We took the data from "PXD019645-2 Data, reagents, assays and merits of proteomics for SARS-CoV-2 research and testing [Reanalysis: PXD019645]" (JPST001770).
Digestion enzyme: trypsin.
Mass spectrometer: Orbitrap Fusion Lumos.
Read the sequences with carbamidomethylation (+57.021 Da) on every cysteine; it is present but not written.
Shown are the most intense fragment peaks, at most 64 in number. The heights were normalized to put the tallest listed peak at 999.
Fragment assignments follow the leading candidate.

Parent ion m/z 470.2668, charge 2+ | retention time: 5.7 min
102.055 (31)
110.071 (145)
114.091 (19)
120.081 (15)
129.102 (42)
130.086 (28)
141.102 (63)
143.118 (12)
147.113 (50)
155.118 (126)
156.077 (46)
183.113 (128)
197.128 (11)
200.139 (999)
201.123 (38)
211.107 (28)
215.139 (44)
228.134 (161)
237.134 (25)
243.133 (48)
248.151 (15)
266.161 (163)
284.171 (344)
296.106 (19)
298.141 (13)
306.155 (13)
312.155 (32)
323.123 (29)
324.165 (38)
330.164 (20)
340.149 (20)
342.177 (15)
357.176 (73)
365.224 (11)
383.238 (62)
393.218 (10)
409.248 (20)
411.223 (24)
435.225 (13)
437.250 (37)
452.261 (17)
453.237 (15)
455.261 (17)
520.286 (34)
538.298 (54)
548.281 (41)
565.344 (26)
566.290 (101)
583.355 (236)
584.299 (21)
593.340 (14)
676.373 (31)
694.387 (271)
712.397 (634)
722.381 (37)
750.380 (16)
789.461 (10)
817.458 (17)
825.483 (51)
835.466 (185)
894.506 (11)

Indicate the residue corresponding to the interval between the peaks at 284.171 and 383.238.
The residue mass of valine (V) is 99.068, which matches the gap of 99.067.

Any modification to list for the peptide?
Modifications to report: none.

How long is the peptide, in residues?
8 residues in total.

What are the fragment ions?
y1 +K = 147.113, y2 +H = 284.171, y3 +V = 383.238, y5 +IS = 583.355, y6 +E = 712.397, y7 +I = 825.483, b2 +NI = 228.134, b3 +E = 357.176, y1-H2O = 129.102, y1-NH3 = 130.086, y2-H2O = 266.161, y4-H2O = 452.261, y5-H2O = 565.344, y6-H2O = 694.387, b2-NH3 = 211.107, b3-NH3 = 340.149, b4-NH3 = 453.237, a2 = 200.139, int(IS-H2O) = 183.113, int(IS) = 201.123, int(IE-CO) = 215.139, int(VH) = 237.134, int(IE) = 243.133, int(SVH-H2O) = 306.155, int(EIS-H2O) = 312.155, int(SVH) = 324.165, int(EIS) = 330.164, int(ISVH) = 437.250, imm. E = 102.055, imm. H = 110.071

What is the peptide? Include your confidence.
NIEISVHK
Conf.: 0.99

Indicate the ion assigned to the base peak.
m/z 200.139 represents a2, namely the first 2 residues (NI), charge 1+, minus CO.

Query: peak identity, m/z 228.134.
m/z 228.134: b2, the first 2 residues (NI), charge 1+.

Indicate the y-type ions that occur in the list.
y1, y2, y3, y5, y6 and y7.

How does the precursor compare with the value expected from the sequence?
The computed m/z is 470.2665; the error is therefore +0.5 ppm.